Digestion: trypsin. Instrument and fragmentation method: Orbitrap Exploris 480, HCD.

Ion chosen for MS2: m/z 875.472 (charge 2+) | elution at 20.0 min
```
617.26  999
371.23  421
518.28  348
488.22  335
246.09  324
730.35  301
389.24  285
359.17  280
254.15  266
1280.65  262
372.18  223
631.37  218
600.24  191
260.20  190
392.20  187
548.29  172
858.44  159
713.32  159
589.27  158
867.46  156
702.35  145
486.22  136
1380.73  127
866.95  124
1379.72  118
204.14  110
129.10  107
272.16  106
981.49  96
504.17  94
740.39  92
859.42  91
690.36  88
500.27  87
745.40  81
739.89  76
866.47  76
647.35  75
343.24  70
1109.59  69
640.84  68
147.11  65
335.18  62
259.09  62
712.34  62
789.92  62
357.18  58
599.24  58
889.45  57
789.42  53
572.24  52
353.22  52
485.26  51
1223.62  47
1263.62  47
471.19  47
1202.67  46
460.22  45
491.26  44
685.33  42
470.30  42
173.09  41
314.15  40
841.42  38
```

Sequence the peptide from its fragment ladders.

With m/z 875.472 and charge 2+, the precursor has a neutral mass of 1748.929 Da.

Here is the y series, read from the C-terminus and starting from water plus a proton (19.018):
y1 147.11: +128.09 = K
y2 204.14: +57.03 = G
y3 335.18: +131.04 = M
y4 392.20: +57.02 = G
y5 491.26: +99.06 = V
y6 548.29: +57.03 = G
y7 647.35: +99.06 = V
y 981.49: +334.14 = a gap of unknown composition
y 1109.59: +128.10 = K
y 1223.62: +114.03 = N
y 1280.65: +57.03 = G
y 1379.72: +99.07 = V
From the final y ion to the whole peptide (MH+): 370.22 = a gap of unknown composition

The b ions, taken from the N-terminus, build up from a proton (1.007):
b2 173.09: +172.08 = a gap that may be A + T (this step gives no order)
b3 272.16: +99.07 = V
b4 371.23: +99.07 = V
b5 470.30: +99.07 = V
b 1202.67: +732.37 = a gap of unknown composition

These singly charged ions give only part of the sequence: (172.08 Da)VVVGNK(334.14 Da)VGVGMGK.

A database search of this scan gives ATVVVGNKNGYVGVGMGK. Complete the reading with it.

The gap of 172.08 is AT, calculated 172.085.
The gap of 334.14 is NGY, calculated 334.128.
Whole peptide: calculated 1748.924 Da, measured 1748.929.

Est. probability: 0.99
Identified fragments: 147.11 [y1]; 204.14 [y2]; 335.18 [y3]; 392.20 [y4]; 491.26 [y5]; 548.29 [y6]; 647.35 [y7]; 981.49 [y10]; 1109.59 [y11]; 1223.62 [y12]; 1280.65 [y13]; 640.84 [y13++]; 1379.72 [y14]; 690.36 [y14++]; 739.89 [y15++]; 789.42 [y16++]; 173.09 [b2]; 272.16 [b3]; 371.23 [b4]; 470.30 [b5]; 1202.67 [b12]; 129.10 [y1-H2O]; 1263.62 [y13-NH3]; 254.15 [b3-H2O]; 353.22 [b4-H2O]; 343.24 [a4]; 866.47 [precursor-H2O++]; 866.95 [precursor-NH3++]; 246.09 [internal GMG]; 740.39 [y15++ 13C]; 789.92 [y16++ 13C]; 867.46 [precursor-NH3++ 13C]; 1380.73 [y14 13C]